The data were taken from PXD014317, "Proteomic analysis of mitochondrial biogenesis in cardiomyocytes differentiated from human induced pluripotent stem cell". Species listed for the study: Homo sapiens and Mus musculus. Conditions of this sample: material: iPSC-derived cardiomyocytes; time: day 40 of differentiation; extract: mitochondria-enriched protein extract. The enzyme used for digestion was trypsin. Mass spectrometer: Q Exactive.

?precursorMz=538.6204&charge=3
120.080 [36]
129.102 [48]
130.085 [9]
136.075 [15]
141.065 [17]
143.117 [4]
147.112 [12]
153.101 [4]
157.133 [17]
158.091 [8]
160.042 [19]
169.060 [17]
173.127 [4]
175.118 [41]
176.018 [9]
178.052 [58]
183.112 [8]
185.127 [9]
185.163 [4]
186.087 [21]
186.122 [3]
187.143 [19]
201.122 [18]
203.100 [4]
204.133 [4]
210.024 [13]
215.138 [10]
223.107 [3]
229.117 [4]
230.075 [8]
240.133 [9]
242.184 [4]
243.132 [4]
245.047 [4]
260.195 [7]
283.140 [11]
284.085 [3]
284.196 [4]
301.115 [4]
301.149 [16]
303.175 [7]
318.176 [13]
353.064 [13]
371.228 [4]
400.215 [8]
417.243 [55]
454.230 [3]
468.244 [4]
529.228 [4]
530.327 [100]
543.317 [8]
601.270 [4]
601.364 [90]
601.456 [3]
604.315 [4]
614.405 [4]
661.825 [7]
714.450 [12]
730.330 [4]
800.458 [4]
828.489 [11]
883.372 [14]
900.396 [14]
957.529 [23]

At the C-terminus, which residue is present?
Arginine, i.e. R.

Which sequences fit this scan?
ANDDLKENIAIVE[+14.0157]R 90%

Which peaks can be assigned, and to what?
157.133 = int(IA-CO) | 158.091 = a2 | 169.060 = b2-NH3 | 175.118 = y1 | 185.127 = int(IA) | 186.087 = b2 | 201.122 = int(DL-CO) | 215.138 = int(VE[+14.0157]-CO) | 229.117 = int(DL) | 230.075 = int(ND) | 242.184 = int(LK) | 243.132 = int(VE[+14.0157]) | 284.085 = b3-NH3 | 284.196 = int(AIV) | 301.115 = b3 | 301.149 = y2-NH3 | 318.176 = y2 | 371.228 = int(LKE) | 400.215 = y3-NH3 | 417.243 = y3 | 529.228 = b5 | 530.327 = y4 | 543.317 = y9 2+ | 601.364 = y5 | 714.450 = y6 | 828.489 = y7 | 883.372 = b8-NH3 | 900.396 = b8 | 957.529 = y8